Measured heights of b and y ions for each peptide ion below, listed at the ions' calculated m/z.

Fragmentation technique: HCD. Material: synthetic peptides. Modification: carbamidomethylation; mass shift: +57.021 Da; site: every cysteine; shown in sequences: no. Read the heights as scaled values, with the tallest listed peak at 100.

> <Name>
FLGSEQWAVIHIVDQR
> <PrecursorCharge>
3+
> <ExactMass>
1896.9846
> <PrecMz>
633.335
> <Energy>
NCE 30
#m/z	height (%)	Ion
175.119	11	y1+
261.160	29	b2+
303.178	46	y2+
318.181	100	b3+
384.212	6	y6++
405.213	6	b4+
418.204	4	y3+
440.754	3	y7++
517.273	16	y4+
525.806	6	y9++
534.256	4	b5+
618.846	11	y10++
630.357	17	y5+
682.875	4	y11++
747.397	10	y12++
767.416	22	y6+
790.913	8	y13++
819.423	63	y14++
875.965	5	y15++
880.500	14	y7+
979.568	7	y8+
1050.605	8	y9+
1236.685	5	y10+
$$$$

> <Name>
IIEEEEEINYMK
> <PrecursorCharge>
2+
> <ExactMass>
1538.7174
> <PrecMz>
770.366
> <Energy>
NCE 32
#m/z	height (%)	Ion
147.113	14	y1+
227.175	71	b2+
278.153	23	y2+
356.218	17	b3+
441.217	29	y3+
485.261	5	b4+
555.260	66	y4+
668.344	35	y5+
743.346	3	b6+
797.386	30	y6+
872.388	4	b7+
926.429	35	y7+
1055.471	36	y8+
1184.514	43	y9+
1313.557	100	y10+
1426.641	13	y11+
$$$$

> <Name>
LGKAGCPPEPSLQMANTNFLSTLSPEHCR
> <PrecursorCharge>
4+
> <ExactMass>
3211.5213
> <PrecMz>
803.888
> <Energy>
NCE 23
#m/z	height (%)	Ion
171.113	16	b2+
175.119	12	y1+
342.679	17	b7++
349.656	8	y5++
391.205	11	b8++
393.172	9	y6++
455.726	23	b9++
543.753	8	y9++
547.769	10	b11++
587.297	77	b6+
604.311	7	b12++
668.340	33	b13++
673.830	8	y11++
684.350	10	b7+
698.304	56	y5+
733.860	15	b14++
768.368	100	y20+++
769.379	19	b15++
781.403	19	b8+
785.336	50	y6+
838.396	49	y14++
873.915	75	y15++
876.084	40	y23+++
898.420	14	y7+
910.445	77	b9+
939.435	97	y16++
999.468	29	y8+
1003.465	61	y17++
1007.480	16	b19++
1007.498	16	b10+
1060.007	20	y18++
1064.022	16	b20++
1086.500	26	y9+
1094.530	18	b11+
1103.523	12	y19++
1152.049	54	y20++
1199.584	11	y10+
1207.614	9	b12+
1265.097	11	y22++
$$$$

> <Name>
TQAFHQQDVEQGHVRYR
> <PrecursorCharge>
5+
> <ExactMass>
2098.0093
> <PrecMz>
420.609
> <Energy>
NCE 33
#m/z	height (%)	Ion
175.119	57	y1+
230.114	23	b2+
297.180	6	y4++
338.182	11	y2+
394.220	80	y6++
420.214	100	y10+++
458.249	85	y7++
478.715	8	b8++
522.770	99	y8++
551.273	10	y13+++
572.305	24	y9++
629.818	13	y10++
956.422	8	b8+
$$$$

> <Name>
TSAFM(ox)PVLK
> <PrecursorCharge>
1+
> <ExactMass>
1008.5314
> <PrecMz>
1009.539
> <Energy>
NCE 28
#m/z	height (%)	Ion
260.124	3	b3+
260.197	9	y2+
407.193	10	b4+
456.318	100	y4+
554.228	14	b5+
603.353	13	y5+
821.459	5	y7+
863.433	10	b8+
$$$$